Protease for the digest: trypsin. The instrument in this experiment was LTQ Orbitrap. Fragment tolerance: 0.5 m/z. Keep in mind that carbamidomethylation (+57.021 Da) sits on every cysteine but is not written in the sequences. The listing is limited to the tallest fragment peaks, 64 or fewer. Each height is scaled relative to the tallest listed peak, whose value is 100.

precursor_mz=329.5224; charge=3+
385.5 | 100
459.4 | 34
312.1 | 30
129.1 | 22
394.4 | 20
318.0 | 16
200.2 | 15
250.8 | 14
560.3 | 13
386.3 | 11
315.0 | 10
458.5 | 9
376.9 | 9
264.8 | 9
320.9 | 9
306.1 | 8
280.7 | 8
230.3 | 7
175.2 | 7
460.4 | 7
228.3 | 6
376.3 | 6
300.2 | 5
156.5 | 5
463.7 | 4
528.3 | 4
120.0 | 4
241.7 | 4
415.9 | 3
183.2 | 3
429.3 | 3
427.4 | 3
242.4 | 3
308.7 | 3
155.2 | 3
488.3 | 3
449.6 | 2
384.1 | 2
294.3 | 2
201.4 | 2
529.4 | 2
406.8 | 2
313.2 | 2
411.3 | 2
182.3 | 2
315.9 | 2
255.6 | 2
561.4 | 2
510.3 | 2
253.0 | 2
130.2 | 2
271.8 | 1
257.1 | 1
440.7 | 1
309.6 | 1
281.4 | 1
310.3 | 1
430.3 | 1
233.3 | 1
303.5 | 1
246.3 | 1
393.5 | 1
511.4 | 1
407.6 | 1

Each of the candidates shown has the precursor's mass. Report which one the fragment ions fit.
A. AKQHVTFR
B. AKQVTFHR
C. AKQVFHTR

Option: B; peptide: AKQVTFHR. Count the b and y ions that match: 6 for A, 14 for B and 8 for C.

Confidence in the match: very high
Labelled peaks: 459.4 (y3); 312.1 (y2); 394.4 (y6++); 200.2 (b2); 560.3 (y4); 458.5 (y7++); 264.8 (b5++); 306.1 (y7+++); 280.7 (y4++); 175.2 (y1); 460.4 (y3 isotope); 300.2 (a3); 528.3 (b5); 427.4 (b4); 561.4 (y4 isotope)